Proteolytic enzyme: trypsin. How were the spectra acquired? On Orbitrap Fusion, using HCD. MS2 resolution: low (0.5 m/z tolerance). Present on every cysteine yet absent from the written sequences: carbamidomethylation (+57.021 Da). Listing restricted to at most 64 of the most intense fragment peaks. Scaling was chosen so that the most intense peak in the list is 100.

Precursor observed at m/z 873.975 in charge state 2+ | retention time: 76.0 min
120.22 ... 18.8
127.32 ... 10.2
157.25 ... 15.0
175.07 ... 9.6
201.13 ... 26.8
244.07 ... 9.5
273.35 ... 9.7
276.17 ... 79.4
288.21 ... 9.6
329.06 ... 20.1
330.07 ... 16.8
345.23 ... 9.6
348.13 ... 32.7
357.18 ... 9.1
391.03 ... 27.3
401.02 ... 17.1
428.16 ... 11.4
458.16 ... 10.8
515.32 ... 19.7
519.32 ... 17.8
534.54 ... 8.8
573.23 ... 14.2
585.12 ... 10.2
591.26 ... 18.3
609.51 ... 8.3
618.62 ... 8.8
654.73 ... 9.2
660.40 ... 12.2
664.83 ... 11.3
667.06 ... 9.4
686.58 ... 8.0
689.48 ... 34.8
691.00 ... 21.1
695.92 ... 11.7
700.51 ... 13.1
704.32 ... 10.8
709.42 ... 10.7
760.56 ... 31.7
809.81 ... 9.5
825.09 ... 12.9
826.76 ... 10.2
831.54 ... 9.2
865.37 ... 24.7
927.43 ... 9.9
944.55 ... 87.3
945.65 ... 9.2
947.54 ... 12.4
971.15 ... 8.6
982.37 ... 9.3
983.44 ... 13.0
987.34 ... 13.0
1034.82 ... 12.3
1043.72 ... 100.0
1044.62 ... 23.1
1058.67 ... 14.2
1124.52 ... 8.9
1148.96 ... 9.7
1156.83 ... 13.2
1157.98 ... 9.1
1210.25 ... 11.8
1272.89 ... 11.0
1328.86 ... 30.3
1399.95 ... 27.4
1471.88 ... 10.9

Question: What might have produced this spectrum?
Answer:
1) EAFAGDIVALAGLKDTR (prob. 99%)

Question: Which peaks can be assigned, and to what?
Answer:
  1043.72 y10
  944.55 y9
  276.17 y2
  689.48 y6
  348.13 b3
  760.56 y7
  1328.86 y13
  1399.95 y14
  201.13 b2
  865.37 p-H2O(2+)
  1044.62 y10 13C
  120.22 immonium F
  591.26 b6
  519.32 y4
  157.25 y1-H2O
  573.23 b6-H2O
  1058.67 b11
  1156.83 y11
  700.51 y14(2+)
  1471.88 b15
  704.32 b7
  458.16 b5-H2O
  175.07 y1
  809.81 y16(2+)
  945.65 y9 13C
  1157.98 y11 13C

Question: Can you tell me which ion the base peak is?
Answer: What appears at m/z 1043.72 is y10, namely the last 10 residues (VALAGLKDTR), charge 1+.

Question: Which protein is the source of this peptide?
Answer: Elongation factor G (fusA, A9W4P8), residues 368 to 384.

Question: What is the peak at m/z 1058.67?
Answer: Ion: b11. m/z: 1058.67. Corresponds to the first 11 residues (EAFAGDIVALA), charge 1+.